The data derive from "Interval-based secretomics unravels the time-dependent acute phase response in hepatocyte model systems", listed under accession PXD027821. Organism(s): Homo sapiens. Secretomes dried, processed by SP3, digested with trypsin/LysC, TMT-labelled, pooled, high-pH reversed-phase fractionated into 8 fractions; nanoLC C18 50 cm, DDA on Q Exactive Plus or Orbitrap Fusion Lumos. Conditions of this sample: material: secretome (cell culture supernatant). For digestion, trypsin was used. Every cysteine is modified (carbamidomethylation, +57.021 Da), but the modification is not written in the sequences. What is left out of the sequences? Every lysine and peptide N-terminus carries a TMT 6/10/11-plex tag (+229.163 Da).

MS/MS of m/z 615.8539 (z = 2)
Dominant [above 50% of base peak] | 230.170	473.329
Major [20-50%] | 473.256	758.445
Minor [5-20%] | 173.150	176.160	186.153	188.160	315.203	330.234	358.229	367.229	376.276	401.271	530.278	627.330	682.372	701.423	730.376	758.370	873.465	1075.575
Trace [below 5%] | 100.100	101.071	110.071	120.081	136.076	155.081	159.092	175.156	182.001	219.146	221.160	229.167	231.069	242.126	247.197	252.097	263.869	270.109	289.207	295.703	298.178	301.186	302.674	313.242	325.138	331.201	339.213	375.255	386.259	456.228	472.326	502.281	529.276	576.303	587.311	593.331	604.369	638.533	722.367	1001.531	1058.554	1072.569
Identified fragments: 376.276 [y1+], 473.329 [y2+], 604.369 [y3+], 701.423 [y4+], 758.445 [y5+], 873.465 [y6+], 358.229 [b1+], 473.256 [b2+], 530.278 [b3+], 627.330 [b4+], 758.370 [b5+], 456.228 [b2-NH3+], 330.234 [a1+], 502.281 [a3+], 730.376 [a5+], 155.081 [internal-GP], 270.109 [internal-DGP], 101.071 [imm. Q], 230.170 [whole tag]
Candidates, best first:
1. QDGPMPK 90%
Molecular formula: C48[13C]8H93N11[15N]2O15S
Calculated monoisotopic mass: 1229.6844 Da
Mass error: +7.2 ppm
Explained intensity: 72%
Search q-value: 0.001
Source protein: Vesicle-associated membrane protein-associated protein A (VAPA, Q9P0L0)
Position in protein: 155-161
Species: Homo sapiens